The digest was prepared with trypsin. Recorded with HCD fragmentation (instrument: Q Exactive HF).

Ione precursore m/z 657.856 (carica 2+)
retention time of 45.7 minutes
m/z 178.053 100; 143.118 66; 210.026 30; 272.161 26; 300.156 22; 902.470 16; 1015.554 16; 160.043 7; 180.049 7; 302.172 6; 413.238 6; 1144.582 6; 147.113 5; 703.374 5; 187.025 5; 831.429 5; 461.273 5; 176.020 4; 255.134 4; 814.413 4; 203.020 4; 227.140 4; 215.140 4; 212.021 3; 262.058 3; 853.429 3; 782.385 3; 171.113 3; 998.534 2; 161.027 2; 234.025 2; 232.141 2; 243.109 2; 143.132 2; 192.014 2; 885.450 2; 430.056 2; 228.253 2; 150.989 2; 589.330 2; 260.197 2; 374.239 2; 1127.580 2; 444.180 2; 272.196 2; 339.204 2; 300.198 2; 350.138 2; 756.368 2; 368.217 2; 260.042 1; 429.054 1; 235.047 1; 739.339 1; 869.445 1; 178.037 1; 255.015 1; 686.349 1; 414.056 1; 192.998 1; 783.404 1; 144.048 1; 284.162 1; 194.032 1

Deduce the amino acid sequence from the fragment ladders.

The precursor is at m/z 657.856, its charge is 2+, and its neutral mass is 1313.697 Da.

Series: y; read from: C-terminus; start: water plus a proton (19.018):
y1 147.113: +128.095 = K
y2 260.197: +113.084 = L/I
y3 374.239: +114.042 = N
y4 461.273: +87.034 = S
y5 589.330: +128.057 = Q
y6 703.374: +114.044 = N
y7 831.429: +128.055 = Q
y8 902.470: +71.041 = A
y9 1015.554: +113.084 = L/I
Whole peptide (MH+) minus the last y ion: 299.15 = a gap that could be L/I + W

Start at 1.007 (a proton) and follow the b series from the N-terminus:
b1 171.113: +170.106 = L/I with the terminal +57.02
b2 300.156: +129.043 = E
b3 413.238: +113.082 = L/I

Record: peptide [Carbamidomethyl]-LELAQNQSNIK, matched; mass 1313.694 Da, calculated. Note that the steps do not separate L from I.

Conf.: 85%
Ions assigned:
m/z 147.11: y1
m/z 260.20: y2
m/z 374.24: y3
m/z 461.27: y4
m/z 589.33: y5
m/z 703.37: y6
m/z 831.43: y7
m/z 902.47: y8
m/z 1015.55: y9
m/z 171.11: b1
m/z 300.16: b2
m/z 413.24: b3
m/z 686.35: y6-NH3
m/z 814.41: y7-NH3
m/z 885.45: y8-NH3
m/z 998.53: y9-NH3
m/z 1127.58: y10-NH3
m/z 143.12: a1
m/z 272.16: a2
m/z 243.11: int QN